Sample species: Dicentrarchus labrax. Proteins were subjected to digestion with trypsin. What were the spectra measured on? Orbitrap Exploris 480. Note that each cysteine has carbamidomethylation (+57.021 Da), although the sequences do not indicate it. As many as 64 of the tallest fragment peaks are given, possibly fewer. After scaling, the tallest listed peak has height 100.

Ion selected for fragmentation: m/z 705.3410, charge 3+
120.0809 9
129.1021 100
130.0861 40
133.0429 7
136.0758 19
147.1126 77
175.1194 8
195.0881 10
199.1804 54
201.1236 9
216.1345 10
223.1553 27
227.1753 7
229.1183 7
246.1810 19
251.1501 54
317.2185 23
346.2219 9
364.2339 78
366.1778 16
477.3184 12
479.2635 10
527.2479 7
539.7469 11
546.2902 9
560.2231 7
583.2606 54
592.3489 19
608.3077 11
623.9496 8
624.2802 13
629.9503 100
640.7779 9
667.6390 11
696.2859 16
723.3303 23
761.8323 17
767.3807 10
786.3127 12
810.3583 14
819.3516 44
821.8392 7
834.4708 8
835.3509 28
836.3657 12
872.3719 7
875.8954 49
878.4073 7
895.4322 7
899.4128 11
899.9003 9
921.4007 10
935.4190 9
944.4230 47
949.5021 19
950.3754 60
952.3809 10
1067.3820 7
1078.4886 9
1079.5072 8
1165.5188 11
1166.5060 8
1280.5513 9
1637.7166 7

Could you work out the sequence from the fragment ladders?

A precursor at m/z 705.3410 with charge 3+ means a neutral mass of 2113.001 Da.

y ions, from the C-terminus, starting at water plus a proton (19.018):
y1 147.1126: +128.0948 = K
y2 246.1810: +99.0684 = V
y3 317.2185: +71.0375 = A
y5 546.2902: +229.0717 = a gap that could be D + N
y7 835.3509: +289.0607 = a gap that could be C(+57.02) + E
y8 950.3754: +115.0245 = D
y9 1078.4886: +128.1132 = K
y10 1165.5188: +87.0302 = S
y11 1280.5513: +115.0325 = D
y 1637.7166: +357.1653 = a stretch of undetermined residues
From the final y ion to the whole peptide (MH+): 476.29 = a stretch of undetermined residues

b ladder as read from the N-terminus, with a proton (1.007) as the base:
b2 227.1753: +226.1680 = tentatively L/I + L/I
b3 364.2339: +137.0586 = H
b4 477.3184: +113.0845 = L/I
b5 592.3489: +115.0305 = D
b7 834.4708: +242.1219 = a gap that could be E + L/I, or K + N
b8 949.5021: +115.0313 = D

The steps fix <226.1680>HLD<242.1219>DSKD<289.0607><229.0717>AVK, where a mass stands for residues that they leave open. Read L as L or I.

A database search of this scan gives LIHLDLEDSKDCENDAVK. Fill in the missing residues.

- LI: calculated 226.168, observed 226.1680
- LE: calculated 242.127, observed 242.1219
- C[+57.0215]E: calculated 289.073, observed 289.0607
- ND: calculated 229.070, observed 229.0717
Total: 2113.000 Da calculated, 2113.001 Da from the precursor.

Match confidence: near certain, 99%
Peak labels: y1 147.1126; y2 246.1810; y3 317.2185; y5 546.2902; y7 835.3509; y8 950.3754; y9 1078.4886; y9^2+ 539.7469; y10 1165.5188; y10^2+ 583.2606; y11 1280.5513; y11^2+ 640.7779; y13^2+ 761.8323; y14 1637.7166; y14^2+ 819.3516; y15^2+ 875.8954; y16^2+ 944.4230; y16^3+ 629.9503; b2 227.1753; b3 364.2339; b4 477.3184; b5 592.3489; b7 834.4708; b8 949.5021; b15^2+ 899.4128; y1-H2O 129.1021; y1-NH3 130.0861; y12-H2O^2+ 696.2859; y14-H2O^2+ 810.3583; y16-H2O^2+ 935.4190; b3-H2O 346.2219; a2 199.1804; LD-CO internal 201.1236; SK internal 216.1345; IH-CO internal 223.1553; LD internal 229.1183; IH internal 251.1501; HLD internal 366.1778; IHLD internal 479.2635; immonium C(cam) 133.0429